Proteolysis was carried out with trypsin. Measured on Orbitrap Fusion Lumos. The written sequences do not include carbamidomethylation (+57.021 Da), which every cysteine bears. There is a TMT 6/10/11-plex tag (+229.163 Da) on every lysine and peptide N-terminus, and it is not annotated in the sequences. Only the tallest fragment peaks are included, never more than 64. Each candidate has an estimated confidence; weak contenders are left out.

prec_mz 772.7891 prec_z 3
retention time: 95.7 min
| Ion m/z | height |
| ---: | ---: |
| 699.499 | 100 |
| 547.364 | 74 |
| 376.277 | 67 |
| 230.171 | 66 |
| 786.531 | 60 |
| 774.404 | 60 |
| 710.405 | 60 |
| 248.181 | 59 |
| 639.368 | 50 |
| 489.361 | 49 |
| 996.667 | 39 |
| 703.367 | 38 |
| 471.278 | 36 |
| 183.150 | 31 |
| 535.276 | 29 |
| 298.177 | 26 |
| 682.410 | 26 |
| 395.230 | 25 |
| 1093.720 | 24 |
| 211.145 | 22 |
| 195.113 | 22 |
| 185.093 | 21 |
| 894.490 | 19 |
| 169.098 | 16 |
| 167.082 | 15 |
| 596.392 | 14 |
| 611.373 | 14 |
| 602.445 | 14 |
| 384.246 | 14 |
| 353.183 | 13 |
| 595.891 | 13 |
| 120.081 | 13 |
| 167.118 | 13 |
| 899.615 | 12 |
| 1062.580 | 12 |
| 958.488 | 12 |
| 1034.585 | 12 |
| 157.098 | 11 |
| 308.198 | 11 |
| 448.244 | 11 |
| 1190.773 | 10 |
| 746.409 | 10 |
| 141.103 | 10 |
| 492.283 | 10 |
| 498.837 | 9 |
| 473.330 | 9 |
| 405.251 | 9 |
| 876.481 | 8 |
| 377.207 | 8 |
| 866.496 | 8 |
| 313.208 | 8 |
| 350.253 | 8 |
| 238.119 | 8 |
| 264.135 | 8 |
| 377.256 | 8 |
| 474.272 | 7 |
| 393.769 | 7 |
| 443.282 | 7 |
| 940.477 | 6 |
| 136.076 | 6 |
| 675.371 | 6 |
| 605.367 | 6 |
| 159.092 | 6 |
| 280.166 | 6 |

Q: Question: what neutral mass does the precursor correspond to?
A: The m/z less the proton mass (1.00728), all multiplied by 3, is 2315.345 Da.

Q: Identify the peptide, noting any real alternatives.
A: M(+15.99)ASPAAPSPAPPPISPIIK (high)

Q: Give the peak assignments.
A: {"141.10": "int. PA-CO", "157.10": "int. SP-CO", "167.08": "int. SP-H2O", "167.12": "int. PP-CO", "169.10": "int. PA", "183.15": "int. PI-CO", "185.09": "int. SP", "195.11": "int. PP", "211.15": "int. PI", "230.17": "intact tag", "280.17": "int. PIS-H2O", "298.18": "int. PIS", "308.20": "int. PPI", "350.25": "y4++", "353.18": "int. APSP", "376.28": "y1", "377.21": "b1", "384.25": "b2-CH4SO", "393.77": "y5++", "395.23": "int. PPIS", "405.25": "int. PPPI", "448.24": "b2", "471.28": "b3-CH4SO", "489.36": "y2", "492.28": "int. PPPIS", "498.84": "y7++", "535.28": "b3", "547.36": "y8++", "595.89": "y9++", "596.39": "y9++ 13C", "602.45": "y3", "605.37": "int. PPISPI", "639.37": "b5-CH4SO", "675.37": "a5", "699.50": "y4", "703.37": "b5", "710.41": "b6-CH4SO", "746.41": "a6", "774.40": "b6", "786.53": "y5", "894.49": "b8-CH4SO", "899.62": "y6", "940.48": "b8-H2O", "958.49": "b8", "996.67": "y7", "1062.58": "b10-CH4SO", "1093.72": "y8", "1190.77": "y9"}

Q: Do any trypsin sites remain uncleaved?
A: There are none.